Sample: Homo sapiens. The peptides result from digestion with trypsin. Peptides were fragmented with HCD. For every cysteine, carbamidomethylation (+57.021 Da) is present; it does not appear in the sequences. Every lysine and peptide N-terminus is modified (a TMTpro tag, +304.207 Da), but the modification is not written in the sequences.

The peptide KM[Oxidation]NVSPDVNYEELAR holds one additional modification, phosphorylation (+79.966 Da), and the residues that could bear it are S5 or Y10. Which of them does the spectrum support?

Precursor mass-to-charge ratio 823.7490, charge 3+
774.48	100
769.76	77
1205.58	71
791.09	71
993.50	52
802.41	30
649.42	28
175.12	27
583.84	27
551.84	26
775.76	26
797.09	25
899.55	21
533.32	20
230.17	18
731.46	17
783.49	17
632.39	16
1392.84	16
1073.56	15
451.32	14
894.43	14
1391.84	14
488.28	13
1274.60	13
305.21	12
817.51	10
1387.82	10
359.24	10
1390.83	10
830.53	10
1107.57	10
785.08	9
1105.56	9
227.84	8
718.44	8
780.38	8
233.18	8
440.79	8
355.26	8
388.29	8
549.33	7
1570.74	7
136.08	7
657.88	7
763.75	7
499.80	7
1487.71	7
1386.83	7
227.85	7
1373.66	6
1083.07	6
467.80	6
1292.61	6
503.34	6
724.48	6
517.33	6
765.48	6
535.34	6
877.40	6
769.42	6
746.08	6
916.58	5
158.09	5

The modified residue is S5: KM[Oxidation]NVS[Phospho]PDVNYEELAR. S5 fits y7 at 894.43, y8 at 993.50 and y10 at 1205.58; the alternative, Y10, fails to.

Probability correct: 99%
Annotated peaks: 175.12 = y1 | 359.24 = y3 | 488.28 = y4 | 780.38 = y6 | 894.43 = y7 | 993.50 = y8 | 1205.58 = y10 | 499.80 = b3++ | 549.33 = b4++ | 158.09 = y1-NH3 | 877.40 = y7-NH3 | 1274.60 = y11-H3PO4 | 1373.66 = y12-H3PO4 | 1487.71 = y13-H3PO4 | 583.84 = b5-H3PO4++ | 791.09 = prec-H3PO4+++ | 802.41 = prec-CH4SO+++ | 136.08 = Y immonium | 305.21 = whole tag